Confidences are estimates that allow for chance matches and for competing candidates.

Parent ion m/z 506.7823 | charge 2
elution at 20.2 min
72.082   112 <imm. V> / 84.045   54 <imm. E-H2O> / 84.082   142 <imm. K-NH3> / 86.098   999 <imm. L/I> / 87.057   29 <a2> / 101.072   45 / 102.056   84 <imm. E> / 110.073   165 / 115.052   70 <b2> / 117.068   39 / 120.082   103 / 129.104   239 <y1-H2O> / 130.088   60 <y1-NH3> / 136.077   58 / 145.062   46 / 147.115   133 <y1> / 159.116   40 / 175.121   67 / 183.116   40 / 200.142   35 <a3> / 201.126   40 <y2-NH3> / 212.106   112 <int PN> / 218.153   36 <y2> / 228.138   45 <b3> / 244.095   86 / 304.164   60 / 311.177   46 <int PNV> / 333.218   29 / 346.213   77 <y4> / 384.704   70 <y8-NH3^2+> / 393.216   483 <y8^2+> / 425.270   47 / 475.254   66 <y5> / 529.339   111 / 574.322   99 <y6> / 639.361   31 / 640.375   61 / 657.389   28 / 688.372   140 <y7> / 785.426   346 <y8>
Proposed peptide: GGIPNVEGAAK - 0.99
Modified residues: none | Molecular formula: C43H73N13O15 | Calculated mass: 1011.5349 Da | Precursor error: +14.9 ppm | Share of listed intensity explained: 77% | Bond coverage: 8 of 10 | Source protein: Guanine nucleotide-binding protein-like 3 (GNL3, Q9BVP2) | Location: 378-388 | Taxon: Homo sapiens | Precursor neutral mass: 1011.550 Da

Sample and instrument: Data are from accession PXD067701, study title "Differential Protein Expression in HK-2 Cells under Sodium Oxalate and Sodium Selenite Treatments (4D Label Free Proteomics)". The sample comes from Homo sapiens. Conditions of this sample: strain: HK-2; material: cells; treatment: sodium oxalate. Enzymatic digestion was performed using trypsin. The peptide ions were fragmented by HCD; the mass spectrometer was Q Exactive.